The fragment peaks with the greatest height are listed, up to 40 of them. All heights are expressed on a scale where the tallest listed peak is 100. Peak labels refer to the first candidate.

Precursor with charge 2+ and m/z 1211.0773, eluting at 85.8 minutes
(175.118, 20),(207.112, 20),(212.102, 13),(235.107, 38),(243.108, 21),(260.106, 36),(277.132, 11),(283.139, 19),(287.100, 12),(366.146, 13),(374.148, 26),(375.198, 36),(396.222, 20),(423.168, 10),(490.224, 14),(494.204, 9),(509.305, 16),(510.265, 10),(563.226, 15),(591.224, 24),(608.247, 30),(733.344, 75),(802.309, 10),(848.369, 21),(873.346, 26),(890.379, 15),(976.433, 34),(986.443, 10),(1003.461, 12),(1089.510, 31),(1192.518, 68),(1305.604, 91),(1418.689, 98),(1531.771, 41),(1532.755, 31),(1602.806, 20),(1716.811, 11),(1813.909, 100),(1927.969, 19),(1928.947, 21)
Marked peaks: 175.118 y1 +R, 375.198 y3 +AE, 490.224 y4 +D, 733.344 y7 +GSV, 848.369 y8 +D, 976.433 y9 +Q, 1089.510 y10 +I, 1192.518 y11 +C, 1305.604 y12 +L, 1418.689 y13 +I, 1531.771 y14 +I, 1602.806 y15 +A, 1813.909 y17 +PN, 235.107 b2 +AY, 366.146 b3 +M, 494.204 b4 +Q, 608.247 b5 +N, 890.379 b8 +PNA, 1003.461 b9 +I, 591.224 b5-17, 802.309 b7-17, 873.346 b8-17, 986.443 b9-17, 207.112 a2, 212.102 int. NP, 243.108 int. QN, 260.106 int. MQ, 283.139 int. PNA, 374.148 int. MQN, 396.222 int. PNAI, 423.168 int. YMQ, 509.305 int. PNAII
Top candidate: AYMQNPNAIILCIQDGSVDAER (secure, 99%)
Elemental formula: C102H165N29O35S2; Monoisotopic mass: 2420.1464 Da; Matched intensity: 89%; Bonds covered: 16 of 21; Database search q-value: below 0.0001; Species: Homo sapiens; Order not fixed by the main ion series: A1-Y2, P6-N7, G16-V18, A20-E21

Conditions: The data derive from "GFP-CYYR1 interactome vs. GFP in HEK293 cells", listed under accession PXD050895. Organism of origin: Homo sapiens. Conditions of this sample: strain: HEK293; material: cell lysate; extract: GFP-Trap affinity pull-down. Protease used: trypsin. Instrument: Q Exactive HF-X (fragmentation by HCD).